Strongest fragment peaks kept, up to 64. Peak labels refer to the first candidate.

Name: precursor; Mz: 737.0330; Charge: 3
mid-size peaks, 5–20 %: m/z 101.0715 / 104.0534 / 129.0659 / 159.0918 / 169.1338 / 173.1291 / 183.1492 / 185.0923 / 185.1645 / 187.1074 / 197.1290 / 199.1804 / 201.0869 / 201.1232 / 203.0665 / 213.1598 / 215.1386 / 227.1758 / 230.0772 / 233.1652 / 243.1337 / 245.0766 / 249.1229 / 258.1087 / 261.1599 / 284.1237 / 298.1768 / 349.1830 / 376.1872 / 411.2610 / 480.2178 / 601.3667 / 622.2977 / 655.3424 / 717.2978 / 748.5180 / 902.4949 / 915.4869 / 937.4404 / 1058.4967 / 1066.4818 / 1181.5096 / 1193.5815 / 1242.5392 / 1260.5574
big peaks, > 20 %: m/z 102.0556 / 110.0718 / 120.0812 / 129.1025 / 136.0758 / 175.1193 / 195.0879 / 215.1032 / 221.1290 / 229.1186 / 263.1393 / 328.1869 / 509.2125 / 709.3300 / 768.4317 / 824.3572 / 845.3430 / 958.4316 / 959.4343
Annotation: y1 at 175.12 | y3 at 349.18 | y4 at 509.21 | y5 at 622.30 | y6 at 709.33 | y7 at 824.36 | y8 at 937.44 | y9 at 1066.48 | y10 at 1181.51 | b2 at 230.08 | b6 at 655.34 | b7 at 768.43 | b8 at 915.49 | int PSI at 298.18 | int FID at 376.19 | int PSII at 411.26 | imm E at 102.06 | imm F at 120.08
ID: DNKPSIIFIDEIDSLC[Carbamidomethyl]SSR
How sure: 0.99
Modified residues: carbamidomethylation on C16
Chemical formula: C94H153N25O34S
Error: +1.8 ppm
Matched intensity: 36%
Cleavages seen: 13 of 18
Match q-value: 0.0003
Order not shown by the fragments: D1-N2, K3-I6

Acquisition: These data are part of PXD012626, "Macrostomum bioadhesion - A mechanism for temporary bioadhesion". Origin (species): Macrostomum lignano. enzyme=trypsin. MS/MS on Q Exactive, fragmentation by HCD.